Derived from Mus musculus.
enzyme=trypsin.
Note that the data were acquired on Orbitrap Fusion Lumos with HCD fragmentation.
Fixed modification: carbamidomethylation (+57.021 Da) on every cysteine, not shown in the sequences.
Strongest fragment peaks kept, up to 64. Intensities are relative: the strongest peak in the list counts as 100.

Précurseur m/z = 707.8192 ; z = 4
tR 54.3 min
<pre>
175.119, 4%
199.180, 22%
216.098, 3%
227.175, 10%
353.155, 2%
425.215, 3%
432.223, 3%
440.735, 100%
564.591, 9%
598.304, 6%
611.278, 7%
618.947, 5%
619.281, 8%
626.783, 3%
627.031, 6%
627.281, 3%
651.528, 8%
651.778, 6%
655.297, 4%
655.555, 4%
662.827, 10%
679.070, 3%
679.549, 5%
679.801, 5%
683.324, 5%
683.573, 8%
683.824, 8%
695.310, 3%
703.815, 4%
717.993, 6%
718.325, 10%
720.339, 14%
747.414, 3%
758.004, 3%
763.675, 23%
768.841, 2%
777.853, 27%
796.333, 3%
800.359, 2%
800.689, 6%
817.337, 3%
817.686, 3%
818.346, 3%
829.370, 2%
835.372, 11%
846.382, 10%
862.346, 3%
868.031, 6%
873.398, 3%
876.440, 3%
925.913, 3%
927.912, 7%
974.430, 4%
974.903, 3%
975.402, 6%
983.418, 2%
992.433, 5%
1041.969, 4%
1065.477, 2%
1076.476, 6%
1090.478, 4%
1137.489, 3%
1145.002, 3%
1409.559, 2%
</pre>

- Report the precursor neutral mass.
  Mass (neutral) 2827.248 Da, computed as (m/z − 1.00728) × 4.

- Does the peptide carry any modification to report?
  Yes, the following: phosphorylation on S6.

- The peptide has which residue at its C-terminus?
  The residue is arginine (R).

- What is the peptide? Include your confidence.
  LLSQHS(ph)VEYHDDELSDLRGESYR
Certainty: 0.90
Could also be: LLS(ph)QHSVEYHDDELSDLRGESYR (prob. 0.05)

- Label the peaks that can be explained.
  y7²⁺: 440.74
y13²⁺: 777.85
a2: 199.18
y12²⁺: 720.34
y14²⁺: 846.38
y11²⁺: 662.83
b2: 227.18
y14³⁺: 564.59
y15³⁺ M+1: 619.28
precursor-H3PO4⁴⁺ M+2: 683.82
precursor-H3PO4⁴⁺ M+1: 683.57
y15²⁺: 927.91
y5: 611.28
y10²⁺: 598.30
b16²⁺ M+1: 975.40
y18-H3PO4²⁺: 1076.48
y21³⁺: 868.03
y16²⁺: 992.43
precursor-H3PO4⁴⁺: 683.32
y15³⁺: 618.95
y22⁴⁺: 679.55
y22⁴⁺ M+1: 679.80
y1: 175.12
b8: 974.43
b12-H3PO4²⁺: 703.82
y17²⁺: 1041.97
y3: 425.22
b16²⁺: 974.90
y19-H3PO4²⁺: 1145.00
b16-H3PO4²⁺: 925.91
b9: 1137.49
int. SQ: 216.10
y19³⁺: 796.33
y7-NH3²⁺: 432.22
b13²⁺: 817.34
b7-H3PO4: 747.41
int. SQH: 353.16
y13-H2O²⁺: 768.84